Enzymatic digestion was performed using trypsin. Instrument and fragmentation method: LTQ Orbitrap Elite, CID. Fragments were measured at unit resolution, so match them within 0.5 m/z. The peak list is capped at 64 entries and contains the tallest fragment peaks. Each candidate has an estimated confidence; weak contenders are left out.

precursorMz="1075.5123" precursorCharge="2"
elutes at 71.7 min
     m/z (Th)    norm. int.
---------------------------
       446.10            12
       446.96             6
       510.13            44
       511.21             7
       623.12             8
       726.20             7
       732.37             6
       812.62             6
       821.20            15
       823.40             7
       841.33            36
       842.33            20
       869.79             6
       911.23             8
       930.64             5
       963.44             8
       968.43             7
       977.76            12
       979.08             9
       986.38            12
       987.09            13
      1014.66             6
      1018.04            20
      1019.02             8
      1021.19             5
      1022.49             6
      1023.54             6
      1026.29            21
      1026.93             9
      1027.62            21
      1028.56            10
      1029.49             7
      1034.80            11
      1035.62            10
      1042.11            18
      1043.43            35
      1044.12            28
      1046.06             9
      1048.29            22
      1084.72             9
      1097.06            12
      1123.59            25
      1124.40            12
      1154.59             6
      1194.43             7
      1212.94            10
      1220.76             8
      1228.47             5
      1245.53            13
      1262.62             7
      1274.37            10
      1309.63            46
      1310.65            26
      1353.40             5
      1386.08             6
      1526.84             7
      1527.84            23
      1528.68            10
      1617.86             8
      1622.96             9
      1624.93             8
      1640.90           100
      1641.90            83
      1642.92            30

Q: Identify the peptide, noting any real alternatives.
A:
- DHSHGPPLPQGPPPLLPM[+15.9949]SC[+57.0215]: 98%

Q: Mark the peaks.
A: y4 (510.13); y4 isotope (511.21); b16++ (821.20); b8-H2O (823.40); b8 (841.33); b8 isotope (842.33); y8 (930.64); y19++ (1018.04); y9 (1027.62); y9 isotope (1028.56); y10 (1084.72); b11 (1123.59); b11 isotope (1124.40); b12 (1220.76); y12 (1309.63); y12 isotope (1310.65); b15 (1527.84); b15 isotope (1528.68); b16-H2O (1622.96); b16 (1640.90); b16 isotope (1641.90)